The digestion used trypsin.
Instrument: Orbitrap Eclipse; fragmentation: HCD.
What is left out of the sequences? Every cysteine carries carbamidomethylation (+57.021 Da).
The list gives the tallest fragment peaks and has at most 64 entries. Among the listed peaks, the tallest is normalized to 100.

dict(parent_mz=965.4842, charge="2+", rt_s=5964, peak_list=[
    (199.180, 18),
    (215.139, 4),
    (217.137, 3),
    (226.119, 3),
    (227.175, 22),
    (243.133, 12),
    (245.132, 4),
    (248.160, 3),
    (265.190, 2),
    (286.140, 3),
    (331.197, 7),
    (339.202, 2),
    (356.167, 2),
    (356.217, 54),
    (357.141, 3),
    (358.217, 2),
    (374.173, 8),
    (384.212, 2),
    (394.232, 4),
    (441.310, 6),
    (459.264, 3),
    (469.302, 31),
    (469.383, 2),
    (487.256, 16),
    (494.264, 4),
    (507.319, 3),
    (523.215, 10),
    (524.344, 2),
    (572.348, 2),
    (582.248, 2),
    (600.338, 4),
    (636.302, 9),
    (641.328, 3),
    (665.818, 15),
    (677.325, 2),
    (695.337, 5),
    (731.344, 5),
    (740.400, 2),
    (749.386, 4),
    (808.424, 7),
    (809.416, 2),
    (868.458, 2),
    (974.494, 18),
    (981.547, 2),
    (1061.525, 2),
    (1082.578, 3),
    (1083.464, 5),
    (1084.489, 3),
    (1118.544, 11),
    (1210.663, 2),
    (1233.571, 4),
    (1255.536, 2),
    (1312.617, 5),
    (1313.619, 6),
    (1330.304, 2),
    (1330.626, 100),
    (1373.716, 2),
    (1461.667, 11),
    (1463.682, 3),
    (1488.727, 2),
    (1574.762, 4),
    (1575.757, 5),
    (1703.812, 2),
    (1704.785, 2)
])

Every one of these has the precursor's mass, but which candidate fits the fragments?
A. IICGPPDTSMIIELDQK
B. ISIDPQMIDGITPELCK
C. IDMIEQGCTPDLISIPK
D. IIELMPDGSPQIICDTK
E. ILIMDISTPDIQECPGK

It's D: IIELMPDGSPQIICDTK.

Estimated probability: 0.99
Annotated peaks: 1330.626 = y12, 356.217 = b3, 469.302 = b4, 227.175 = b2, 199.180 = a2, 974.494 = y8, 487.256 = int IELM, 665.818 = y12++, 243.133 = int IE, 1461.667 = y13, 1118.544 = y10, 523.215 = y4, 636.302 = y5, 374.173 = int ELM, 1313.619 = y12-NH3, 1575.757 = y14 13C, 1312.617 = y12-H2O, 731.344 = y13++, 600.338 = b5, 749.386 = y6, 245.132 = int LM, 215.139 = int IE-CO, 1233.571 = y11, 1574.762 = y14, 248.160 = y2, 217.137 = int LM-CO, 226.119 = int PQ, 357.141 = int PDGS, 1061.525 = y9, 572.348 = a5, 582.248 = int PDGSPQ, 339.202 = int PQI, 1703.812 = y15